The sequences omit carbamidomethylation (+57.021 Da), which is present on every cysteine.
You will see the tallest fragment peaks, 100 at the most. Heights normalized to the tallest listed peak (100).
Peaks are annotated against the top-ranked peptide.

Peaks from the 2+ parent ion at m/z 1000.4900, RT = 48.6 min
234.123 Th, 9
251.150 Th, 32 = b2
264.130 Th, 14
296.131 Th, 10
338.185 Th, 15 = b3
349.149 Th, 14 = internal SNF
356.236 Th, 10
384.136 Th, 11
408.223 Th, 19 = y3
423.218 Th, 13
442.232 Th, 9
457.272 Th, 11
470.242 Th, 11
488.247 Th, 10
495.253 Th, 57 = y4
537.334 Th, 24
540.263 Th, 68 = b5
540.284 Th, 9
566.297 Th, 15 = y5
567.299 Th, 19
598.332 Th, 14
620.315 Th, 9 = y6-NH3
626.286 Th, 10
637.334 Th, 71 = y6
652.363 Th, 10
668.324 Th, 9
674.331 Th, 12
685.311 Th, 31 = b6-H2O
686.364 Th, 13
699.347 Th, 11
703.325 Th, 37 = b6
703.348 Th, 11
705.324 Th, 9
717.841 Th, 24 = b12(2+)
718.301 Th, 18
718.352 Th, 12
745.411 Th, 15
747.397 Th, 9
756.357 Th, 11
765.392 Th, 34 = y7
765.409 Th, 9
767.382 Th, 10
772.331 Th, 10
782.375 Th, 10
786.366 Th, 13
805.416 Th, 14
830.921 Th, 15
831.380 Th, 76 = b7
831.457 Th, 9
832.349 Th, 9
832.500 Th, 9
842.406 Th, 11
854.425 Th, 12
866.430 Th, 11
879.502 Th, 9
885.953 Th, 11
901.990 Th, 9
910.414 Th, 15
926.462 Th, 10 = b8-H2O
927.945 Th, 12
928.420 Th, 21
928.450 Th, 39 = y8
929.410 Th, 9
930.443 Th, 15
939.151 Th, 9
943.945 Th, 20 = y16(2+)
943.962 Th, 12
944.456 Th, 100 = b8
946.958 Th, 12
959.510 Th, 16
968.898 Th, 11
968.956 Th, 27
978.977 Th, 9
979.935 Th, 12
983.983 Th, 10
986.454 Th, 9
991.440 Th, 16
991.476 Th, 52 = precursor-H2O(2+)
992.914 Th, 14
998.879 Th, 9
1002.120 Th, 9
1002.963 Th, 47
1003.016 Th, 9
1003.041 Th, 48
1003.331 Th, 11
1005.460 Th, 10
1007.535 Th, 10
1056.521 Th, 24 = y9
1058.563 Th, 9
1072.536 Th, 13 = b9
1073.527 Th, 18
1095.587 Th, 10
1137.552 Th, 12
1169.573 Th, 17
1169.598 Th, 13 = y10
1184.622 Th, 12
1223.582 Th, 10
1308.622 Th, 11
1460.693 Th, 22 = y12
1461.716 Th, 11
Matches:
#1 IHSMAYQLQYQAASNFK 99%
Elemental formula: C90H134N24O26S; Calculated mass: 1998.9622 Da; Precursor mass error: +1.6 ppm; Matched intensity: 45%; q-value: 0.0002; Neutral mass: 1998.965 Da; Order not shown by the fragments: M4-A5, N15-K17

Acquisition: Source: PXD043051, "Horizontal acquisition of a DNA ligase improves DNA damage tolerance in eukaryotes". The sample was prepared from Adineta vaga. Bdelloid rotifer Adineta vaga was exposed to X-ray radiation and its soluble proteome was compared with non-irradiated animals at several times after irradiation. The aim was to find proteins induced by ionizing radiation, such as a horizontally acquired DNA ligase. Conditions of this sample: material: whole animal soluble protein extract. Cleavage enzyme: trypsin. Which instrument? timsTOF Pro.